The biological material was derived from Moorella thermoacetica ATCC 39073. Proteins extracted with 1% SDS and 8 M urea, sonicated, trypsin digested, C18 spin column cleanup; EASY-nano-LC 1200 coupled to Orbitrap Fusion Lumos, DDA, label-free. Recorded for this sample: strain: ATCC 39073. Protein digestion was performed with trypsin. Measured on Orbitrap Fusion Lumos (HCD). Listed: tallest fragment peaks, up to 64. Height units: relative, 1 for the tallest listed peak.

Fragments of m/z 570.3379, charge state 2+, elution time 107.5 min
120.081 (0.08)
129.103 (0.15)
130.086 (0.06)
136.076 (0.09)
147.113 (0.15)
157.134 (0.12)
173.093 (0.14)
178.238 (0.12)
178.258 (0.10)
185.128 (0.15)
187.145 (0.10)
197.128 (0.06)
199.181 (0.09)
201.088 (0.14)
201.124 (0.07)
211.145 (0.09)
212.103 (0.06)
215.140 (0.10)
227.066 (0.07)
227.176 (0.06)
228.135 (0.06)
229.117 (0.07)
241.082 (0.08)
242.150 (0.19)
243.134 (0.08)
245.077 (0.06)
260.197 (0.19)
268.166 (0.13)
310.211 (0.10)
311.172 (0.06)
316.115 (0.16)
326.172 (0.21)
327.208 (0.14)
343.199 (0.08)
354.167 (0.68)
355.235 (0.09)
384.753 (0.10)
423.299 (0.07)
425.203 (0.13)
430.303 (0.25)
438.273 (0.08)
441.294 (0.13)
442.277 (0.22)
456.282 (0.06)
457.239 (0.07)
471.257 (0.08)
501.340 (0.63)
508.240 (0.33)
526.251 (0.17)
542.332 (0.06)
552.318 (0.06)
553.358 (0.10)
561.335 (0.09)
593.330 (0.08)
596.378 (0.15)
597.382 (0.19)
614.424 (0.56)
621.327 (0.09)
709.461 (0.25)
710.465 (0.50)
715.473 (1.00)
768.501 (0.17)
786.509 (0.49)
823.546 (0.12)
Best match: [Gln->pyro-Glu]-QELATIAGLLK
Certainty: 99%
Modifications: cyclisation to pyroglutamate on the N-terminus; Cleavages seen: 8 of 10; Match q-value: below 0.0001; Measured neutral mass: 1138.661 Da; Residues whose order the peaks leave open: Q1-E2, G8-L9
Peak identities:
120.081 (0.08) ?
129.103 (0.15) y1-18
130.086 (0.06) y1-17
136.076 (0.09) ?
147.113 (0.15) y1
157.134 (0.12) internal LA-28
173.093 (0.14) internal AT
178.238 (0.12) ?
178.258 (0.10) ?
185.128 (0.15) internal LA
187.145 (0.10) internal TI-28
197.128 (0.06) internal TI-18
199.181 (0.09) internal LL-28
201.088 (0.14) ?
201.124 (0.07) ?
211.145 (0.09) ?
212.103 (0.06) ?
215.140 (0.10) internal TI
227.066 (0.07) ?
227.176 (0.06) internal LL
228.135 (0.06) ?
229.117 (0.07) ?
241.082 (0.08) b2
242.150 (0.19) internal IAG
243.134 (0.08) internal EL
245.077 (0.06) ?
260.197 (0.19) y2
268.166 (0.13) ?
310.211 (0.10) ?
311.172 (0.06) ?
316.115 (0.16) ?
326.172 (0.21) a3
327.208 (0.14) ?
343.199 (0.08) internal TIAG
354.167 (0.68) b3
355.235 (0.09) internal IAGL
384.753 (0.10) y8-18^2+
423.299 (0.07) ?
425.203 (0.13) b4
430.303 (0.25) y4
438.273 (0.08) ?
441.294 (0.13) y9-18^2+
442.277 (0.22) ?
456.282 (0.06) ?
457.239 (0.07) ?
471.257 (0.08) ?
501.340 (0.63) y5
508.240 (0.33) b5-18
526.251 (0.17) b5
542.332 (0.06) ?
552.318 (0.06) ?
553.358 (0.10) ?
561.335 (0.09) p-18^2+
593.330 (0.08) ?
596.378 (0.15) ?
597.382 (0.19) ?
614.424 (0.56) y6
621.327 (0.09) b6-18
709.461 (0.25) ?
710.465 (0.50) ?
715.473 (1.00) y7
768.501 (0.17) y8-18
786.509 (0.49) y8
823.546 (0.12) ?